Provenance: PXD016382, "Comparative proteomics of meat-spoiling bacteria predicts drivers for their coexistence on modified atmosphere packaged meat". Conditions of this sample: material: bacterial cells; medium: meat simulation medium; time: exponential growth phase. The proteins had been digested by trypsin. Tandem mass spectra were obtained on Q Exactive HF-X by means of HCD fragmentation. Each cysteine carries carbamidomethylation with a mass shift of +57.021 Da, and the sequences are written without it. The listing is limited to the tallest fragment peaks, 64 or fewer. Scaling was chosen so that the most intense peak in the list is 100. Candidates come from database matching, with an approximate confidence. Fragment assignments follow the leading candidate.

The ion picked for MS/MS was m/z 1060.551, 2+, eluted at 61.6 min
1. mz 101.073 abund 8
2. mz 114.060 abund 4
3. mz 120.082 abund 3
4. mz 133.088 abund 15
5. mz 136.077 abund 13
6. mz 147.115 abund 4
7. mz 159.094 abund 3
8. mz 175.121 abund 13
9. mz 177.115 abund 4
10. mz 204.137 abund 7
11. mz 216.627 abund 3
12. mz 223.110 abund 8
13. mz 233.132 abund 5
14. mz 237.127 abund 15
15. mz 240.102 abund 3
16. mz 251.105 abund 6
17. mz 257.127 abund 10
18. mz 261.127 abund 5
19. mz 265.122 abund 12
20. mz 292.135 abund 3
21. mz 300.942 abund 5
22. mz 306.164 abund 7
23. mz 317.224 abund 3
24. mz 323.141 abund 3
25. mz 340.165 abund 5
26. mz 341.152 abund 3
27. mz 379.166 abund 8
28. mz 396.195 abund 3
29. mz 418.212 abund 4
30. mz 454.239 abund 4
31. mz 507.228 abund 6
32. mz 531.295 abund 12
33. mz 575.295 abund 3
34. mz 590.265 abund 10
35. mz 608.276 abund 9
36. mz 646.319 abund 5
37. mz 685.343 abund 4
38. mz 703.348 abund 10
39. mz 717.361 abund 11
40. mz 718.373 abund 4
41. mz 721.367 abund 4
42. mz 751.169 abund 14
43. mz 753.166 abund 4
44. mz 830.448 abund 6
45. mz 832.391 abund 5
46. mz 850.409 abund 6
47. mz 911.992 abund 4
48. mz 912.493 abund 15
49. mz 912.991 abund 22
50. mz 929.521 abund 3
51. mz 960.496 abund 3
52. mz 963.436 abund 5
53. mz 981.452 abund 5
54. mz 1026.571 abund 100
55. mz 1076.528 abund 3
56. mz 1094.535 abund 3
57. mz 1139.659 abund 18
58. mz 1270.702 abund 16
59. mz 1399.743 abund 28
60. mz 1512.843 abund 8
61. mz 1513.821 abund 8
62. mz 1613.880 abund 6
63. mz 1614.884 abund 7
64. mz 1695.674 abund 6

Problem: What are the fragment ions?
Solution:
m/z 175.121: y1
m/z 418.212: y3
m/z 531.295: y4
m/z 646.319: y5
m/z 717.361: y6
m/z 830.448: y7
m/z 929.521: y8
m/z 1026.571: y9
m/z 1139.659: y10
m/z 1270.702: y11
m/z 1399.743: y12
m/z 1512.843: y13
m/z 1613.880: y14
m/z 251.105: b2
m/z 379.166: b3
m/z 507.228: b4
m/z 608.276: b5
m/z 721.367: b6
m/z 850.409: b7
m/z 981.452: b8
m/z 1094.535: b9
m/z 912.493: y8-NH3
m/z 590.265: b5-H2O
m/z 703.348: b6-H2O
m/z 832.391: b7-H2O
m/z 963.436: b8-H2O
m/z 1076.528: b9-H2O
m/z 223.110: a2
m/z 257.127: int(QQ)
m/z 292.135: int(YQ)
m/z 101.073: imm(Q)
m/z 136.077: imm(Y)
m/z 1614.884: y14 isotope

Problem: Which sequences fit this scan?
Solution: SYQQTIEMIPVIADIQDR
Match probability: 99%